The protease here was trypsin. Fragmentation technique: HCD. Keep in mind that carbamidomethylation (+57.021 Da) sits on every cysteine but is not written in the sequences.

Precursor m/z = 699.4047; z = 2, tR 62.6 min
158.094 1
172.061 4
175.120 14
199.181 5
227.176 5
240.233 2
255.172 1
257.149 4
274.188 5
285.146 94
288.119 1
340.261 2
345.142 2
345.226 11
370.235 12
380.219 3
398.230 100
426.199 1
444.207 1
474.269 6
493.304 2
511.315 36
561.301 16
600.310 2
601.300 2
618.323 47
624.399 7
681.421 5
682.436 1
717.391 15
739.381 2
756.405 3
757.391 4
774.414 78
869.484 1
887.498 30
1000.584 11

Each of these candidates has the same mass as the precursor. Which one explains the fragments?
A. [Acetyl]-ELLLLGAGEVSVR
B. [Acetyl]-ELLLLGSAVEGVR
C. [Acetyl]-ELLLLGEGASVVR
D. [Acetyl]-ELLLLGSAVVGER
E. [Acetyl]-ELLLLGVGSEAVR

E, namely [Acetyl]-ELLLLGVGSEAVR. A count of matched b and y ions gives 12 for A, 12 for B, 12 for C, 11 for D and 16 for E.

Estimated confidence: near certain
Identified fragments:
y1+	175.120
y2+	274.188
y3+	345.226
y4+	474.269
y5+	561.301
y6+	618.323
y7+	717.391
y8+	774.414
y9+	887.498
y10+	1000.584
b1+	172.061
b2+	285.146
b3+	398.230
b4+	511.315
b5+	624.399
b6+	681.421
y1-NH3+	158.094
y6-H2O+	600.310
y6-NH3+	601.300
y8-H2O+	756.405
y8-NH3+	757.391
y9-H2O+	869.484
b3-H2O+	380.219
b4-H2O+	493.304
a2+	257.149
a3+	370.235
LL-CO internal	199.181
LL internal	227.176
SEA internal	288.119
LLL internal	340.261
GSEA internal	345.142